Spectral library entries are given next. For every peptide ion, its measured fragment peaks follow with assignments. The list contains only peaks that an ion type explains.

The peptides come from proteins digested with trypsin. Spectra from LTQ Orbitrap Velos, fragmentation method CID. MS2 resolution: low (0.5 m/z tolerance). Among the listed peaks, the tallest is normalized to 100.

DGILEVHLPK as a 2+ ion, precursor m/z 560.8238
(551.92;100) = precursor-H2O++|(835.57;75) = y_7|(722.48;64) = y_6|(503.43;63) = y_9++|(877.55;41) = b_8|
(418.40;31) = y_7++|(593.45;30) = y_5|(836.57;26) = y_7 iso1|(764.47;22) = b_7|(357.28;18) = y_3|
(286.11;18) = b_3|(244.15;17) = y_2|(494.33;17) = y_4|(723.47;15) = y_6 iso1|(474.89;15) = y_8++|
(878.54;14) = b_8 iso1|(528.37;10) = b_5|(258.10;8) = a_3|(765.39;8) = b_7 iso1|(594.43;7) = y_5 iso1|
(627.51;6) = b_6|(399.31;6) = b_4|(500.33;5) = a_5|(495.44;5) = y_4 iso1
Certainty: 0.99

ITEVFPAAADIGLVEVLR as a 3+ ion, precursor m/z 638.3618
(785.51;100) = y_7|(615.45;57) = y_5|(813.64;52) = b_16++|(516.30;52) = y_4|(870.16;42) = b_17++|
(850.17;41) = y_16++|(1015.45;41) = b_10|(699.55;40) = b_14++|(764.10;29) = b_15++|(786.55;24) = y_7 iso1|
(728.49;24) = y_6|(649.92;23) = b_13++|(736.10;22) = y_14++|(829.45;22) = b_8|(590.41;20) = b_5|
(593.38;20) = b_12++|(564.86;20) = b_11++|(662.41;17) = y_13++|(616.41;16) = y_5 iso1|(387.24;14) = y_3|
(690.51;12) = b_14-H2O++|(900.64;11) = y_17++ or b_9|(1016.63;11) = b_10 iso1|(1185.77;10) = b_12|(288.23;10) = y_2|
(1298.65;9) = b_13|(517.31;8) = y_4 iso1|(443.23;8) = b_4|(508.43;8) = b_10++|(542.82;7) = y_10++|
(1013.68;7) = y_9|(572.37;6) = b_5-H2O|(758.47;6) = b_7|(1186.75;5) = b_12 iso1|(898.58;5) = y_8|
(591.41;5) = b_5 iso1|(830.47;5) = b_8 iso1|(1084.67;5) = y_10
Certainty: 0.99